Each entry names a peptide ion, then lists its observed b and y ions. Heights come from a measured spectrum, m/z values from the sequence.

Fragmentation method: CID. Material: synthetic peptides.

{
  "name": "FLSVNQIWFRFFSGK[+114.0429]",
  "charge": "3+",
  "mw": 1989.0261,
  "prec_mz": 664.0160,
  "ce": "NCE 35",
  "Mz": [261.16, 318.18, 348.19, 405.21, 428.23, 447.26, 501.76, 552.28, 561.30, 594.80, 646.35, 699.35, 715.37, 719.89, 772.39, 793.42, 802.45, 821.93, 836.94, 855.45, 865.45, 921.99, 1002.52, 1188.59],
  "relInt": [18, 5, 5, 7, 5, 2, 5, 4, 2, 7, 29, 3, 1, 2, 42, 4, 3, 14, 4, 3, 100, 11, 2, 3],
  "assignment": ["b2", "y2", "b3", "y3", "y6(2+)", "b4", "y7(2+)", "y4", "b5", "y8(2+)", "b10(2+)", "y5", "y10(2+)", "b11(2+)", "y11(2+)", "b12(2+)", "b7", "y12(2+)", "b13(2+)", "y6", "y13(2+)", "y14(2+)", "y7", "y8"]
}

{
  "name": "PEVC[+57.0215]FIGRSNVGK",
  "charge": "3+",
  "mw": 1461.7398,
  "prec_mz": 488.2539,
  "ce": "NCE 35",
  "Mz": [204.13, 227.10, 303.20, 326.17, 359.20, 415.75, 417.25, 480.24, 569.30, 580.78, 618.83, 630.31, 633.27, 658.82, 683.35, 717.40, 830.48],
  "relInt": [2, 11, 1, 4, 3, 3, 3, 1, 26, 10, 100, 6, 2, 3, 51, 3, 2],
  "assignment": ["y2", "b2", "y3", "b3", "y7(2+)", "y8(2+)", "y4", "b8(2+)", "y10(2+)", "b10(2+)", "y11(2+)", "b11(2+)", "b5", "b12(2+)", "y12(2+)", "y7", "y8"]
}

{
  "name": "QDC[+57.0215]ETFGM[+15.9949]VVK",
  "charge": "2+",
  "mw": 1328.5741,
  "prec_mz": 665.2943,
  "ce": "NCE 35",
  "Mz": [244.09, 246.18, 345.25, 399.21, 404.12, 463.74, 492.29, 533.17, 543.75, 549.31, 601.27, 634.21, 696.37, 781.28, 797.42, 838.30, 926.47, 985.34, 1084.41, 1086.50, 1183.48, 1201.52],
  "relInt": [7, 7, 12, 2, 7, 1, 11, 8, 17, 100, 7, 9, 72, 7, 68, 2, 28, 5, 6, 27, 15, 5],
  "assignment": ["b2", "y2", "y3", "y7(2+)", "b3", "y8(2+)", "y4", "b4", "y9(2+)", "y5", "y10(2+)", "b5", "y6", "b6", "y7", "b7", "y8", "b8", "b9", "y9", "b10", "y10"]
}

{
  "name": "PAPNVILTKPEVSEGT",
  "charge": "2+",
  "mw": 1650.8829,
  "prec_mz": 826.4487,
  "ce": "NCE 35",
  "Mz": [266.15, 306.13, 380.19, 393.16, 467.79, 474.24, 479.26, 492.23, 530.78, 580.84, 587.32, 592.35, 621.27, 630.37, 636.86, 673.89, 693.88, 705.43, 718.33, 738.41, 742.40, 766.92, 777.92, 806.48, 846.42, 934.57, 947.47, 1031.62, 1060.55, 1160.67, 1173.64, 1259.74, 1272.70, 1346.77, 1386.75, 1475.81, 1483.80],
  "relInt": [1, 1, 4, 7, 1, 4, 31, 5, 2, 2, 3, 38, 5, 3, 4, 9, 3, 47, 74, 19, 100, 100, 16, 33, 49, 47, 72, 2, 82, 9, 76, 26, 9, 8, 4, 1, 14],
  "assignment": ["b3", "y3", "b4", "y4", "b9(2+)", "y9(2+)", "b5", "y5", "y10(2+)", "b11(2+)", "y11(2+)", "b6", "y6", "b12(2+)", "y12(2+)", "b13(2+)", "y13(2+)", "b7", "y7", "b14(2+)", "y14(2+)", "b15(2+)", "y15(2+)", "b8", "y8", "b9", "y9", "b10", "y10", "b11", "y11", "b12", "y12", "b13", "y13", "b14", "y14"]
}

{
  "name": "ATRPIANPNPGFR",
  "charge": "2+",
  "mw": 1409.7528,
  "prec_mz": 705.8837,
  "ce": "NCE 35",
  "Mz": [322.19, 329.19, 362.71, 379.21, 468.26, 476.26, 539.33, 541.79, 545.29, 590.30, 610.37, 618.83, 619.84, 670.37, 687.36, 724.41, 801.40, 821.46, 872.44, 935.51, 985.52, 1082.57, 1089.58, 1236.65],
  "relInt": [2, 23, 1, 1, 1, 16, 3, 8, 2, 3, 7, 4, 10, 11, 35, 17, 13, 2, 19, 41, 4, 100, 4, 12],
  "assignment": ["y2", "b3", "b7(2+)", "y3", "b9(2+)", "y4", "b5", "y10(2+)", "b11(2+)", "y5", "b6", "b12(2+)", "y11(2+)", "y12(2+)", "y6", "b7", "y7", "b8", "y8", "b9", "y9", "y10", "b11", "b12"]
}

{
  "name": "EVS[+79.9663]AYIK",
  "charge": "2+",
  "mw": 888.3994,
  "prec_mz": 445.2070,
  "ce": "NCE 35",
  "Mz": [147.11, 260.20, 396.12, 423.26, 630.22, 743.30, 760.36],
  "relInt": [2, 2, 100, 2, 2, 3, 1],
  "assignment": ["y1", "y2", "b3", "y3", "b5", "b6", "y6"]
}

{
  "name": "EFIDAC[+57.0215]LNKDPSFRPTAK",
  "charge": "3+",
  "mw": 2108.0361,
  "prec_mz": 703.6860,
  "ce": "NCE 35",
  "Mz": [218.15, 277.12, 286.68, 319.20, 360.21, 390.20, 403.73, 416.25, 452.26, 505.23, 509.77, 546.26, 572.35, 573.82, 576.27, 603.78, 630.84, 652.30, 687.38, 719.42, 736.30, 767.40, 769.35, 802.91, 806.45, 847.40, 849.38, 860.43, 895.93, 903.50, 916.97, 946.45, 963.42, 981.97, 990.50, 1018.53, 1091.52, 1146.63, 1206.55, 1260.67],
  "relInt": [1, 5, 2, 1, 1, 4, 3, 3, 100, 3, 14, 3, 10, 11, 4, 7, 32, 5, 22, 2, 3, 35, 5, 40, 5, 8, 5, 66, 3, 25, 37, 2, 9, 7, 21, 3, 1, 2, 5, 4],
  "assignment": ["y2", "b2", "y5(2+)", "y3", "y6(2+)", "b3", "y7(2+)", "y4", "y8(2+)", "b4", "y9(2+)", "b9(2+)", "y5", "y10(2+)", "b5", "b10(2+)", "y11(2+)", "b11(2+)", "y12(2+)", "y6", "b6", "y13(2+)", "b13(2+)", "y14(2+)", "y7", "b14(2+)", "b7", "y15(2+)", "b15(2+)", "y8", "y16(2+)", "b16(2+)", "b8", "b17(2+)", "y17(2+)", "y9", "b9", "y10", "b10", "y11"]
}

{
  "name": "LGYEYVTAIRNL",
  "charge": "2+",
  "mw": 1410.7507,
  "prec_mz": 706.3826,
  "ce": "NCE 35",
  "Mz": [334.18, 402.25, 463.22, 515.33, 586.37, 621.33, 626.28, 640.84, 649.84, 687.41, 725.35, 786.48, 826.40, 897.44, 949.55, 1010.52, 1078.59, 1241.65, 1298.67],
  "relInt": [5, 37, 15, 48, 43, 12, 22, 2, 1, 100, 30, 63, 15, 22, 60, 20, 18, 1, 2],
  "assignment": ["b3", "y3", "b4", "y4", "y5", "y10(2+)", "b5", "b11(2+)", "y11(2+)", "y6", "b6", "y7", "b7", "b8", "y8", "b9", "y9", "y10", "y11"]
}

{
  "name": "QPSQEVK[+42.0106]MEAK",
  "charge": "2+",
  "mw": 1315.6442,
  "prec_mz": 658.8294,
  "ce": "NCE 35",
  "Mz": [218.15, 226.12, 313.15, 347.19, 374.21, 441.21, 478.23, 485.74, 502.76, 546.27, 550.26, 570.25, 585.78, 594.80, 648.34, 669.32, 747.41, 839.43, 876.45, 970.47, 1004.51, 1091.54, 1099.51, 1170.55, 1188.59],
  "relInt": [19, 1, 6, 23, 1, 3, 75, 3, 8, 42, 1, 1, 2, 8, 100, 7, 68, 2, 46, 1, 2, 12, 4, 4, 1],
  "assignment": ["y2", "b2", "b3", "y3", "y6(2+)", "b4", "y4", "b8(2+)", "y8(2+)", "y9(2+)", "b9(2+)", "b5", "b10(2+)", "y10(2+)", "y5", "b6", "y6", "b7", "y7", "b8", "y8", "y9", "b9", "b10", "y10"]
}

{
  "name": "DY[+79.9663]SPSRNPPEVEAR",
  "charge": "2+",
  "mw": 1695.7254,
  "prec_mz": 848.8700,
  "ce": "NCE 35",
  "Mz": [246.16, 375.20, 446.10, 474.27, 534.28, 577.80, 603.31, 626.33, 661.77, 669.84, 700.36, 726.30, 786.28, 791.36, 797.42, 900.32, 911.46, 997.38, 1223.47, 1322.54, 1451.58, 1522.62],
  "relInt": [6, 3, 1, 12, 5, 2, 3, 22, 1, 13, 7, 1, 12, 100, 66, 46, 15, 5, 13, 4, 18, 3],
  "assignment": ["y2", "y3", "b3", "y4", "y9(2+)", "y10(2+)", "y5", "y11(2+)", "b11(2+)", "y12(2+)", "y6", "b12(2+)", "b6", "y13(2+)", "y7", "b7", "y8", "b8", "b10", "b11", "b12", "b13"]
}

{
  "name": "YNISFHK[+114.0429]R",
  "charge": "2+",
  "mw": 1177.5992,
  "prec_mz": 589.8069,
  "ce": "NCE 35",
  "Mz": [175.12, 278.11, 351.20, 381.68, 391.20, 394.71, 417.26, 451.25, 478.23, 508.28, 554.32, 625.30, 701.38, 762.36, 788.42, 901.50, 1004.49, 1015.54],
  "relInt": [3, 60, 3, 1, 9, 7, 24, 54, 3, 28, 47, 2, 36, 12, 100, 22, 7, 1],
  "assignment": ["y1", "b2", "y4(2+)", "b6(2+)", "b3", "y5(2+)", "y2", "y6(2+)", "b4", "y7(2+)", "y3", "b5", "y4", "b6", "y5", "y6", "b7", "y7"]
}

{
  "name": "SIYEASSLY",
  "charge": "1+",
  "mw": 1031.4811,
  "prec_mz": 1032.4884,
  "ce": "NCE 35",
  "Mz": [364.19, 493.23, 540.27, 564.27, 651.30, 669.31, 738.33, 832.37, 851.41],
  "relInt": [19, 4, 4, 13, 17, 6, 21, 11, 100],
  "assignment": ["b3", "b4", "y5", "b5", "b6", "y6", "b7", "y7", "b8"]
}

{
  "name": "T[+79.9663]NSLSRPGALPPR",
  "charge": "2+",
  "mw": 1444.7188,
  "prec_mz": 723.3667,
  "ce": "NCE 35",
  "Mz": [272.17, 369.22, 370.16, 432.26, 475.78, 482.31, 532.32, 553.35, 575.84, 632.86, 707.42, 739.31, 893.39, 1077.51],
  "relInt": [1, 13, 2, 6, 7, 3, 5, 2, 24, 100, 13, 4, 1, 10],
  "assignment": ["y2", "y3", "b6(2+)", "y8(2+)", "y9(2+)", "y4", "y10(2+)", "y5", "y11(2+)", "y12(2+)", "y7", "b6", "b8", "b10"]
}